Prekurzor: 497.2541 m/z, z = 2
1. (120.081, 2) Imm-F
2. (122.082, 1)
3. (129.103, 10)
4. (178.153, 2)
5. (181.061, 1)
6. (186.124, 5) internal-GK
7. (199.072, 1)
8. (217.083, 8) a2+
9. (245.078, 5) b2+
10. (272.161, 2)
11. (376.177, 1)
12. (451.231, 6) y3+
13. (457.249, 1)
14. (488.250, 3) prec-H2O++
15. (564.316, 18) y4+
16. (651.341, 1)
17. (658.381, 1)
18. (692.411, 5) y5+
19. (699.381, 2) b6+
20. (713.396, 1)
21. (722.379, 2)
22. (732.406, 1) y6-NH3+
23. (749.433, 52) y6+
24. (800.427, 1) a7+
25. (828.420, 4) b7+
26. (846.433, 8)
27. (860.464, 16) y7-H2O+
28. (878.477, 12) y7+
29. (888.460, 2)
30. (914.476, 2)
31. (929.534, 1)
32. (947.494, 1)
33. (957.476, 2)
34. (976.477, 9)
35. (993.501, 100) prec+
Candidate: DEGKIREF (0.99)
Chemical formula: C43H68N12O15
Explained intensity: 83%
Bond coverage: 7 of 7
Protein match: Chromodomain-helicase-DNA-binding protein 8 (CHD8, Q9HCK8)
Position in protein: 768-775
Protein's organism: Homo sapiens
Precursor neutral mass: 992.494 Da
Stretches of unproven order: none

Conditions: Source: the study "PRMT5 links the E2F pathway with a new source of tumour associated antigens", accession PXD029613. Organism(s): Homo sapiens. Sample details: strain: HCT116; material: colon cancer cells. Keep in mind that nobody digested this sample with a protease before measuring it. Source instrument: Orbitrap Fusion Lumos.